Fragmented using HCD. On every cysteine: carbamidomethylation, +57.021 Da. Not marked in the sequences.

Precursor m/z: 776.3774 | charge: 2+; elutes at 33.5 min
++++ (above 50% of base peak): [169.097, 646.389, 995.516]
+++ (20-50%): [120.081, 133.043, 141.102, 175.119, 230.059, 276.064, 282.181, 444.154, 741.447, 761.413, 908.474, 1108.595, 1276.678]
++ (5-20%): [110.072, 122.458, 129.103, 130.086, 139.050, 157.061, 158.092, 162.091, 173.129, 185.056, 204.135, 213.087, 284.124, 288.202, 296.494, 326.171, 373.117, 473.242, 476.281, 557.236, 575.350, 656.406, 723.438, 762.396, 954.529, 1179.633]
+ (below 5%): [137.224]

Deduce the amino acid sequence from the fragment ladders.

Given a precursor m/z of 776.3774 and a charge of 2+, the neutral mass equals 1550.740 Da.

y series, read from the C-terminus, starting from water plus a proton (19.018):
y1 175.119: +156.101 = R
y2 288.202: +113.083 = L/I
y4 476.281: +188.079 = tentatively G + M, or S + T, order unknown
y5 575.350: +99.069 = V
y6 646.389: +71.039 = A
y7 761.413: +115.024 = D
y8 908.474: +147.061 = F
y9 995.516: +87.042 = S
y10 1108.595: +113.079 = L/I
y11 1179.633: +71.038 = A
y12 1276.678: +97.045 = P
From the last y ion to the intact peptide (MH+): 275.07 = tentatively C(+57.02) + D, order unknown

b ions, from the N-terminus, starting at a proton (1.007):
b2 276.064: +275.057 = tentatively C(+57.02) + D, order unknown
b3 373.117: +97.053 = P
b4 444.154: +71.037 = A
b5 557.236: +113.082 = L/I

That gives <275.057>PALSFDAV<188.079>LR; these steps do not settle the rest. Each L may be isoleucine.

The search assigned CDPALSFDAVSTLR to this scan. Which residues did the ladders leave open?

C(cam)D accounts for the 275.057 gap (calc. 275.058).
ST accounts for the 188.079 gap (calc. 188.080).
Total: 1550.740 Da calculated, 1550.740 Da from the precursor.

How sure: 99%
Fragment ions:
| m/z | ion |
|---|---|
| 175.119 | y1 +R |
| 288.202 | y2 +L |
| 476.281 | y4 +ST |
| 575.350 | y5 +V |
| 646.389 | y6 +A |
| 761.413 | y7 +D |
| 908.474 | y8 +F |
| 995.516 | y9 +S |
| 1108.595 | y10 +L |
| 1179.633 | y11 +A |
| 1276.678 | y12 +P |
| 276.064 | b2 +CD |
| 373.117 | b3 +P |
| 444.154 | b4 +A |
| 557.236 | b5 +L |
| 158.092 | y1-NH3 |
| 133.043 | a1 |
| 141.102 | int(PA-CO) |
| 169.097 | int(PA) |
| 213.087 | int(DP) |
| 282.181 | int(PAL) |
| 284.124 | int(DPA) |
| 120.081 | Imm-F |